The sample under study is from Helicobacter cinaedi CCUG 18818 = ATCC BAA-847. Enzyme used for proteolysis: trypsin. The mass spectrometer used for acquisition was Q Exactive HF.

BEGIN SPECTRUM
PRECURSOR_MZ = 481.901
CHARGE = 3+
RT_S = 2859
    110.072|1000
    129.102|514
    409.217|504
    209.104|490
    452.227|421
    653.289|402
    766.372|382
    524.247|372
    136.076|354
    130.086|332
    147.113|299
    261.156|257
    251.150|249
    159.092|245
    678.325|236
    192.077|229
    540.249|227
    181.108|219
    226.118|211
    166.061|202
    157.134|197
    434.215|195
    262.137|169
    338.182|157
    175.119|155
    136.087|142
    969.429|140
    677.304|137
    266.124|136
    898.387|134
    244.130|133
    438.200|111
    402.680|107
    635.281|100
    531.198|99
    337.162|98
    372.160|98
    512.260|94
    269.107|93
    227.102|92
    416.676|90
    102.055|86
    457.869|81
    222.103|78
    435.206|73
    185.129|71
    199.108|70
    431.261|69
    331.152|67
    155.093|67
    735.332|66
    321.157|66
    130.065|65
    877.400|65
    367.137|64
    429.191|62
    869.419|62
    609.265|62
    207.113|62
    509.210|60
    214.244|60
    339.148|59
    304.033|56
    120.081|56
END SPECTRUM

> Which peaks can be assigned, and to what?
175.119 y1 +R
409.217 y3 +AY
524.247 y4 +D
653.289 y5 +E
766.372 y6 +L
251.150 b2 +LH
338.182 b3 +S
452.227 b4 +N
678.325 b6 +PE
321.157 y2-NH3
877.400 y7-H2O
434.215 b4-H2O
331.152 b6-NH3(2+)
199.108 int. PE-CO
227.102 int. PE
102.055 Imm-E
110.072 Imm-H
136.076 Imm-Y

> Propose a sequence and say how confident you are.
LHSNPELEDAYR (0.99)

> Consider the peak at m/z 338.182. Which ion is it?
That peak, m/z 338.182, is b3: the first 3 residues (LHS), charge 1+.

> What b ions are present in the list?
b2, b3, b4 and b6.

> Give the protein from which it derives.
Fumarate reductase flavoprotein subunit (frdA, A0AAI8MPC7), residues 513 to 524.